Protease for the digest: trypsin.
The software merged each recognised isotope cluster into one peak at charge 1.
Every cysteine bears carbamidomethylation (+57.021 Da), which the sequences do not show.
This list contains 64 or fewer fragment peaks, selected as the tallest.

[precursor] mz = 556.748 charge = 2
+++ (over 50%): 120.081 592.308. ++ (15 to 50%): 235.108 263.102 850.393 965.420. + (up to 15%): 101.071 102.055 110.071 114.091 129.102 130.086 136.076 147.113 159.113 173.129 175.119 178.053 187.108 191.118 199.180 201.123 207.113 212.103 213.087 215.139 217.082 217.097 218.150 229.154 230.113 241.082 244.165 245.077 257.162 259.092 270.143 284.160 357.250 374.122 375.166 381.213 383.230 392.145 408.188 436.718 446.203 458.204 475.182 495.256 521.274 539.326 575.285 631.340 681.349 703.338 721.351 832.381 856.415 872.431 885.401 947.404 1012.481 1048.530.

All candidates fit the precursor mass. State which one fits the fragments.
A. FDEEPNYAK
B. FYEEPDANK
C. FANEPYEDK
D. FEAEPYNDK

A, which is FDEEPNYAK. Totals of matched b and y ions: 10 for A, 2 for B, 2 for C and 2 for D.

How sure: 0.99
Fragment ions: immonium F = 120.08 | y5 = 592.31 | y8 = 965.42 | b2 = 263.10 | y7 = 850.39 | a2 = 235.11 | y6 = 721.35 | y1 = 147.11 | y7-H2O = 832.38 | PNY internal = 375.17 | immonium Y = 136.08 | b3 = 392.15 | y1-H2O = 129.10 | y3 = 381.21 | y6-H2O = 703.34 | PN internal = 212.10 | DE internal = 245.08 | PNYA internal = 446.20 | immonium E = 102.06 | y2 = 218.15 | EE internal = 259.09 | y1-NH3 = 130.09 | DEE internal = 374.12 | y8-H2O = 947.40 | y4 = 495.26 | y5-NH3 = 575.29 | y2-NH3 = 201.12 | DE-CO internal = 217.08 | EE-H2O internal = 241.08